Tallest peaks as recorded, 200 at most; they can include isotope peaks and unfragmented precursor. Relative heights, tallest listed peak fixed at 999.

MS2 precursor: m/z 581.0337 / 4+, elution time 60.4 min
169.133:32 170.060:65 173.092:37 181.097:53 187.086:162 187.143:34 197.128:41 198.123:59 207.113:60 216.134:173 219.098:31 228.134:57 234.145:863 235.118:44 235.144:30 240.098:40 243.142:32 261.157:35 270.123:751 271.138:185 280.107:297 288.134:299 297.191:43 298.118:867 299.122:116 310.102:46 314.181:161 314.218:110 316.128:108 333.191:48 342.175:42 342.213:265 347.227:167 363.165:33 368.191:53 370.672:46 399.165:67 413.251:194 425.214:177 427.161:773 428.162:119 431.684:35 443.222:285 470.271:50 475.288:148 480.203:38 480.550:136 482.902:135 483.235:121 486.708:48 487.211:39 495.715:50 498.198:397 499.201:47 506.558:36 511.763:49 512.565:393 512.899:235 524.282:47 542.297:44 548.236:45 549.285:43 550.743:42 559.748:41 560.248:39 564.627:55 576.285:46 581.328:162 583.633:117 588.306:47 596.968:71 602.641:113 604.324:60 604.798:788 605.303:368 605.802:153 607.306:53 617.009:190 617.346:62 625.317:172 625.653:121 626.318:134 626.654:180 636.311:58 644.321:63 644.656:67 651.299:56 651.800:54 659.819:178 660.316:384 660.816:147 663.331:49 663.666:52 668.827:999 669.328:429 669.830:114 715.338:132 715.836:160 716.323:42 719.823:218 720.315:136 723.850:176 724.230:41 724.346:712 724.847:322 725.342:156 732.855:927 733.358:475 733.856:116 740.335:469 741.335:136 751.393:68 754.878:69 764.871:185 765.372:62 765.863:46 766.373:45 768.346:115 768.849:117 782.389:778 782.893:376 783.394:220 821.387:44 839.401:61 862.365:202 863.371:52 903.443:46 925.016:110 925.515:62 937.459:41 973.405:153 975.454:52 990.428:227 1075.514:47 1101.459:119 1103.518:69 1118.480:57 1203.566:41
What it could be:
- EWEAK(gg)VQQGERDFEQISK | 99%
Molecular formula: C100H153N29O35; Intensity explained: 63%; Bond coverage: 13 of 17; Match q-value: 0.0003; Species: Mus musculus; Observed mass: 2320.106 Da; Order not fixed by the main ion series: E1-W2, E3-A4, R11-D12, S17-K18
Peak identities:
* 216.134 = y2-H2O
* 228.134 = internal VQ
* 234.145 = y2
* 288.134 = a2
* 298.118 = b2-H2O
* 299.122 = b2-H2O isotope
* 314.181 = internal AK(gg)
* 314.218 = internal K(gg)V-CO
* 316.128 = b2
* 342.213 = internal K(gg)V
* 347.227 = y3
* 370.672 = b5-H2O++
* 413.251 = internal AK(gg)V
* 425.214 = internal EAK(gg)-H2O
* 427.161 = b3-H2O
* 428.162 = b3-H2O isotope
* 443.222 = internal EAK(gg)
* 470.271 = internal K(gg)VQ
* 475.288 = y4
* 498.198 = b4-H2O
* 499.201 = b4-H2O isotope
* 511.763 = y8++
* 576.285 = y9++
* 602.641 = y14+++
* 604.324 = y5
* 604.798 = y10++
* 605.303 = y10++ isotope
* 605.802 = y10++ 2nd isotope
* 659.819 = y11-H2O++
* 660.316 = y11-NH3++
* 660.816 = y11-NH3++ isotope
* 668.827 = y11++
* 669.328 = y11++ isotope
* 669.830 = y11++ 2nd isotope
* 723.850 = y12-H2O++
* 724.346 = y12-NH3++
* 724.847 = y12-NH3++ isotope
* 725.342 = y12-NH3++ 2nd isotope
* 732.855 = y12++
* 733.358 = y12++ isotope
* 733.856 = y12++ 2nd isotope
* 740.335 = b5-H2O
* 741.335 = b5-H2O isotope
* 751.393 = y6
* 782.389 = y13++
* 782.893 = y13++ isotope
* 783.394 = y13++ 2nd isotope
* 839.401 = b6-H2O

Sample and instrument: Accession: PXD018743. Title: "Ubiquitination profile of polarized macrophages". The sample material stems from Mus musculus. Digestion protease: trypsin. These are HCD spectra acquired on Q Exactive.